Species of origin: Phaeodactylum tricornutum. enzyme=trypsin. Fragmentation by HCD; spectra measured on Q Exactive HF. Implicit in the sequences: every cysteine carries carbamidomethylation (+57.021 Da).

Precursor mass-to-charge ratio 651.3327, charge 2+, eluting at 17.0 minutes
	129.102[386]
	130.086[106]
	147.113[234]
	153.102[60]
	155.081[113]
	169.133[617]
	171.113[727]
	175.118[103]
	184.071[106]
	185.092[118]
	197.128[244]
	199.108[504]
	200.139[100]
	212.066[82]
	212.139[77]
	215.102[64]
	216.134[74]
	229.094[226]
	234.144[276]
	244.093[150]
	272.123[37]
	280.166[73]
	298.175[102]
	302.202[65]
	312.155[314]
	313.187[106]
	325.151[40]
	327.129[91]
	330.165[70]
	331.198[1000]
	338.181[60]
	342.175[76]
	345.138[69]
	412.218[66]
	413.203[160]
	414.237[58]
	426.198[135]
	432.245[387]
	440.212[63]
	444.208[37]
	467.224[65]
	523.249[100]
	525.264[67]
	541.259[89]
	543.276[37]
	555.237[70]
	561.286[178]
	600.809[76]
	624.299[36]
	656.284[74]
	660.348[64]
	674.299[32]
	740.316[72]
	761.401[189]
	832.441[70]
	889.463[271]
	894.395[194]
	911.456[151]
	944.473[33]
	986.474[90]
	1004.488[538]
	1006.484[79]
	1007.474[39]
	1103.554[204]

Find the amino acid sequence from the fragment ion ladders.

Precursor (2+) at m/z 651.3327: neutral mass 1300.651 Da.

y series | from C-terminus | start H2O + H+ (19.018):
y1 147.113: +128.095 = K
y2 234.144: +87.031 = S
y3 331.198: +97.054 = P
y4 432.245: +101.047 = T
y5 561.286: +129.041 = E
y6 660.348: +99.062 = V
y7 761.401: +101.053 = T
y8 832.441: +71.040 = A
y9 889.463: +57.022 = G
y10 1004.488: +115.025 = D
y11 1103.554: +99.066 = V
Going from the last y ion to the whole peptide (MH+): 198.10 = a gap that could be P + T

From a start of one proton (1.007), the b ions read from the N-terminal end:
b2 199.108: +198.101 = a gap that could be P + T
b3 298.175: +99.067 = V
b4 413.203: +115.028 = D
b ion 541.259: +128.056 = a gap that could be Q, or A + G

These steps get as far as [198.101]VDGATVETPSK, leaving the gaps open.

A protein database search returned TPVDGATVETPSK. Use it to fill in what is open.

- TP: calculated 198.100, observed 198.101
Peptide mass: 1300.651 Da (calculated).

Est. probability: 0.99
Matched peaks: [(331.198, "y3"), (171.113, "a2"), (169.133, "int(PV-CO)"), (1004.488, "y10"), (199.108, "b2"), (432.245, "y4"), (129.102, "y1-H2O"), (312.155, "int(PVD)"), (234.144, "y2"), (889.463, "y9"), (197.128, "int(PV)"), (147.113, "y1"), (1103.554, "y11"), (761.401, "y7"), (561.286, "y5"), (413.203, "b4"), (244.093, "int(DGA)"), (185.092, "int(PS)"), (313.187, "y3-H2O"), (130.086, "y1-NH3"), (298.175, "b3"), (523.249, "b6-H2O"), (986.474, "y10-H2O"), (541.259, "b6"), (600.809, "y12++"), (216.134, "y2-H2O"), (280.166, "b3-H2O"), (832.441, "y8"), (330.165, "int(TVE)"), (345.138, "int(DGAT)"), (660.348, "y6"), (215.102, "int(VD)"), (440.212, "int(PVDGA)"), (414.237, "y4-H2O"), (272.123, "int(VDG)"), (543.276, "y5-H2O"), (624.299, "b7-H2O")]